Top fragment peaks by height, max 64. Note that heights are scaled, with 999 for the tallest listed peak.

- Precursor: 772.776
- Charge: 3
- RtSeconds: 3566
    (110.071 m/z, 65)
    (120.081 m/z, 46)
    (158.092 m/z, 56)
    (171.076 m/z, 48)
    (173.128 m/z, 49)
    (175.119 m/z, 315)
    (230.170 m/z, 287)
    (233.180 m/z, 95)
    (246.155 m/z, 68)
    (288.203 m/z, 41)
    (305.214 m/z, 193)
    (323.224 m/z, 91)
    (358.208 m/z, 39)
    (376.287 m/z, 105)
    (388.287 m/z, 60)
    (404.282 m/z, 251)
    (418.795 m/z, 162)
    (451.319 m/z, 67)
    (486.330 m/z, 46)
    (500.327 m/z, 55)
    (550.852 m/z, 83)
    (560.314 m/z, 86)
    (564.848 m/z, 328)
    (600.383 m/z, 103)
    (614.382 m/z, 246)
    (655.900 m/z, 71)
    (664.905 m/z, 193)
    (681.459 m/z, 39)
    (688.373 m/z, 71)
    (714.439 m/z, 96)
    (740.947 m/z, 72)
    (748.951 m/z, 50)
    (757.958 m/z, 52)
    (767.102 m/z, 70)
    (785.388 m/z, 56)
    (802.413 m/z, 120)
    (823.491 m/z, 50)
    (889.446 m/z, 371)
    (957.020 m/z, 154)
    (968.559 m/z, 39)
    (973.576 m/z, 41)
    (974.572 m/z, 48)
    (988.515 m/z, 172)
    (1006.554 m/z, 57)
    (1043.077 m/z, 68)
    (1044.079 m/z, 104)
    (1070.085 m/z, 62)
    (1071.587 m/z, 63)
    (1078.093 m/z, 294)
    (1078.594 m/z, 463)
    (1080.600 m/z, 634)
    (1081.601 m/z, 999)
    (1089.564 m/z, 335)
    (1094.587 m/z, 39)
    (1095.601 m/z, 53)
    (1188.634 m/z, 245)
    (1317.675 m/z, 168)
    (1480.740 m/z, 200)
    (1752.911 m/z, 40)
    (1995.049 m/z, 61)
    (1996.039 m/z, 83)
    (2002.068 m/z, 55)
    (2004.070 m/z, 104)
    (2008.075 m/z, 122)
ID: [TMTpro]-VK[TMTpro]YEVTVSNQGQSLR, 99%
Explained intensity: 48%
Source protein: Integrin alpha-7 (ITGA7, Q13683)
Protein positions: 884-898
Taxon: Homo sapiens
Measured neutral mass: 2315.306 Da
Residues whose order the peaks leave open: G11-S13
Explained peaks:
y(1)	175.119
y(2)	288.203
y(5)	560.314
y(6)	688.373
y(7)	802.413
y(8)	889.446
y(9)	988.515
y(10)	1089.564
y(11)	1188.634
y(12)	1317.675
y(13)	1480.740
y(14)(2+)	957.020
b(1)	404.282
b(2)(2+)	418.795
b(3)(2+)	500.327
b(4)(2+)	564.848
b(5)(2+)	614.382
b(6)(2+)	664.905
b(7)(2+)	714.439
b(8)(2+)	757.958
y(1)-NH3	158.092
y(3)-NH3	358.208
y(7)-NH3	785.388
b(6)-H2O(2+)	655.900
b(8)-H2O(2+)	748.951
b(13)-NH3(2+)	1006.554
a(1)	376.287
precursor-NH3(3+)	767.102
whole tag	305.214

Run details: Species sampled: Homo sapiens. The proteins had been digested by trypsin. Instrument: Orbitrap Exploris 480, HCD.